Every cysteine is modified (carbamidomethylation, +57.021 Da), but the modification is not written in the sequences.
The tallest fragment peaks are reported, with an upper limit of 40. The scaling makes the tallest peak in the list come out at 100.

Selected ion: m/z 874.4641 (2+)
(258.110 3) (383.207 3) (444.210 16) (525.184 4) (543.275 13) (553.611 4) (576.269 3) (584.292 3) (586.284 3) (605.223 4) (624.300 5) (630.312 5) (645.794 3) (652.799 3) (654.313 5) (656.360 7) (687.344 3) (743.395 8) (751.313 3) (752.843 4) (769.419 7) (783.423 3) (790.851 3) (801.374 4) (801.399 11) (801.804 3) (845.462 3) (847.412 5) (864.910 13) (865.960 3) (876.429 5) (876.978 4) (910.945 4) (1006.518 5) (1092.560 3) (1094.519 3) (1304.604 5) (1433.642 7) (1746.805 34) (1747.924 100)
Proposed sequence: AEDKVLSPNGIISYNK (confidence 90%)
PTMs: none
Precursor error: -0.9 ppm
Bonds covered: 5 of 15
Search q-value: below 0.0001
Protein: Zinc metalloprotease (CCNA_02914, A0A0H3CAA6)
Residues: 247-262
Species: Caulobacter vibrioides
Precursor neutral mass: 1746.914 Da
Assignments:
444.21: b4
543.28: b5
656.36: b6
743.40: b7
801.40: b15++
865.96: p-NH3++
1092.56: y10
1747.92: p

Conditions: This one is from Caulobacter vibrioides NA1000. Recorded for this sample: strain: NA1000; material: whole cells. Proteolysis was carried out with trypsin. The mass spectrometer used for acquisition was timsTOF Pro.